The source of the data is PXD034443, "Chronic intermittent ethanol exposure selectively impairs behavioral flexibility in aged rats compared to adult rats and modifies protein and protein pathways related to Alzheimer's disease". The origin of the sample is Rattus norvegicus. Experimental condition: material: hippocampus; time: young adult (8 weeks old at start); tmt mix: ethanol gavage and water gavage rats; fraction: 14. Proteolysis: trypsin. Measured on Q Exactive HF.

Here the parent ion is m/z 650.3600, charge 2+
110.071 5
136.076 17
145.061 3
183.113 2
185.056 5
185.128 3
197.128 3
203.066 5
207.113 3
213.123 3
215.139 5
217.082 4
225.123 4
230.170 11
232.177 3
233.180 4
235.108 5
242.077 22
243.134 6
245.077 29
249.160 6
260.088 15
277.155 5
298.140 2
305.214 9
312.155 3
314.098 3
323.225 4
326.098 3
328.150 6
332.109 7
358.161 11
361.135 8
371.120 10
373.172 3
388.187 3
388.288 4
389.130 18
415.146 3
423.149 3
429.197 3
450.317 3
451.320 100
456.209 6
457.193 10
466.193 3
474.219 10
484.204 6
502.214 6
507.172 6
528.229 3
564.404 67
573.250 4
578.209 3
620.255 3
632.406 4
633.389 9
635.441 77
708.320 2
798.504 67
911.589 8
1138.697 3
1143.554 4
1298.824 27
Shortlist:
#1 GSDELYAIK(+304.21) | almost certain, 99%
Modifications: a TMTpro tag on K9 | Elemental formula: C52[13C]7H95N11[15N]2O19 | Share of listed intensity explained: 77% | From protein: Protein kinase C gamma type (Prkcg, P63319) | Location: 372-380 | Taxon: Rattus norvegicus | Precursor neutral mass: 1298.705 Da
Ion assignments: y1 451.320; y2 564.404; y3 635.441; y4 798.504; y5 911.589; b2 145.061; b3 260.088; b4 389.130; b5 502.214; b3-H2O 242.077; b4-H2O 371.120; b5-H2O 484.204; a4 361.135; a5 474.219; internal-SD-H2O 185.056; internal-AI 185.128; internal-SD 203.066; internal-YA-CO 207.113; internal-EL-CO 215.139; internal-DE-CO 217.082; internal-EL-H2O 225.123; internal-YA 235.108; internal-EL 243.134; internal-DE 245.077; internal-LY-CO 249.160; internal-LY 277.155; internal-SDE-H2O 314.098; internal-SDE 332.109; internal-DEL 358.161; Y immonium 136.076; tag ion 305.214